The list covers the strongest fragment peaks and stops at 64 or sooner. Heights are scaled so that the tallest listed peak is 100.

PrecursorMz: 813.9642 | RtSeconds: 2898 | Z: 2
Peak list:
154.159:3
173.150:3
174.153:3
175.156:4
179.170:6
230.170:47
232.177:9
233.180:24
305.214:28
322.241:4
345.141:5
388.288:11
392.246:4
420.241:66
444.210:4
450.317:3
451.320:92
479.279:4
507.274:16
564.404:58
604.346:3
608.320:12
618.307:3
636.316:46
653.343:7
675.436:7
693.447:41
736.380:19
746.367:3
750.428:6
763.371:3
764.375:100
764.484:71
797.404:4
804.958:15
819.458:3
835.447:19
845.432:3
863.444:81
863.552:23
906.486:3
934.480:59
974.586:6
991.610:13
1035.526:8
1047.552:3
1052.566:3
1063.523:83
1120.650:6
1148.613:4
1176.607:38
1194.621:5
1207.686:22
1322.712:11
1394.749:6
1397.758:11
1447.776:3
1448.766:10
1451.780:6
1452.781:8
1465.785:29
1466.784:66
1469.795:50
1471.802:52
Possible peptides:
- [TMTpro]-DSEQVAELK[TMTpro]: 0.99
Elemental formula: C58[13C]14H121N13[15N]4O24 | Calculated monoisotopic mass: 1625.9121 Da | Mass error: +1.0 ppm | Matched intensity: 70% | Bonds covered: 8 of 8 | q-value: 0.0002 | Taxon: Homo sapiens | Stretches of unproven order: none
Fragment ions:
451.320	y1
564.404	y2
693.447	y3
764.484	y4
863.552	y5
991.610	y6
1120.650	y7
1207.686	y8
604.346	y8²⁺
420.241	b1
507.274	b2
636.316	b3
764.375	b4
863.444	b5
934.480	b6
1063.523	b7
1176.607	b8
675.436	y3-H2O
974.586	y6-NH3
618.307	b3-H2O
746.367	b4-H2O
845.432	b5-H2O
392.246	a1
479.279	a2
608.320	a3
736.380	a4
835.447	a5
906.486	a6
1035.526	a7
1148.613	a8
804.958	precursor-H2O²⁺
345.141	internal SEQ
444.210	internal SEQV
305.214	cleaved tag

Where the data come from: Cells lysed in strong lysis buffer, trypsin digestion, TMT labelling, glycopeptide enrichment with phenylboronic acid beads (glyco proteome), off-line pre-fractionation, nano-LC-MS/MS on Orbitrap (Q Exactive Plus / Exploris 480). Sample conditions: organism: Homo sapiens; influenza A virus; strain: A549; material: cells; fraction: F14. Protease for the digest: trypsin. The peptide ions were fragmented by HCD.